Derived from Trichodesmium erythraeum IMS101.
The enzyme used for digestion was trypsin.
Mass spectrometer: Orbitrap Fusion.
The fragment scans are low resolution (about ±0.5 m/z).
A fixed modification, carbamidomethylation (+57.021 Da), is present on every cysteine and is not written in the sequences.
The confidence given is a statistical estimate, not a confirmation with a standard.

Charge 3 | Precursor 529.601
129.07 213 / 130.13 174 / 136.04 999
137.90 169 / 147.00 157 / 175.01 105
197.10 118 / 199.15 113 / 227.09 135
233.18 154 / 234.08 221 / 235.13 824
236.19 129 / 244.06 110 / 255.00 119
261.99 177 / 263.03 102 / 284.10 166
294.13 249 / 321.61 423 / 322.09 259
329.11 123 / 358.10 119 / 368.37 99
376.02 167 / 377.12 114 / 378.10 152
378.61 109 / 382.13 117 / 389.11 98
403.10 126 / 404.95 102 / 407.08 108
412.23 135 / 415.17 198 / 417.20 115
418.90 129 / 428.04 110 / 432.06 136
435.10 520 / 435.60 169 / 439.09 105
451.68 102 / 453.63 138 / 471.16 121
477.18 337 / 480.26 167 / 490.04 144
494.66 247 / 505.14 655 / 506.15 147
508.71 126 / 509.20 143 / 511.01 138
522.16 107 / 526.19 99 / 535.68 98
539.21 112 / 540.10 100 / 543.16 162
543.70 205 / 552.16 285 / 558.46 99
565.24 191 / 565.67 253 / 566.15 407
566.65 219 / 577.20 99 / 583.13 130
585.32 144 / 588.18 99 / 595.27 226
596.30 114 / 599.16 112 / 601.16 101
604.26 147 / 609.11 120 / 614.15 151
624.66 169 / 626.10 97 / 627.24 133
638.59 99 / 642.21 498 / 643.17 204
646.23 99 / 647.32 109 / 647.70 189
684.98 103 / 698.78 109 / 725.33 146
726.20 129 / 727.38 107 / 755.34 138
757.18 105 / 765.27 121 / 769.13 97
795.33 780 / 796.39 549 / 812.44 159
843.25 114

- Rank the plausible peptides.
  1. RGSGFHLNFNYFK - 99%

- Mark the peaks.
  129.07 (a1 or y1-H2O), 136.04 (imm(Y)), 147.00 (y1), 294.13 (y2), 321.61 (b6^2+), 358.10 (b4), 435.10 (b8^2+), 505.14 (b5), 506.15 (b5 13C), 508.71 (b9^2+), 566.15 (b10^2+), 642.21 (b6), 643.17 (b6 13C), 647.32 (b11^2+), 755.34 (b7)

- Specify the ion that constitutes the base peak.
  Peak m/z 136.04 -> imm(Y): the immonium ion of tyrosine.

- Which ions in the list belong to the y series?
  y1 and y2.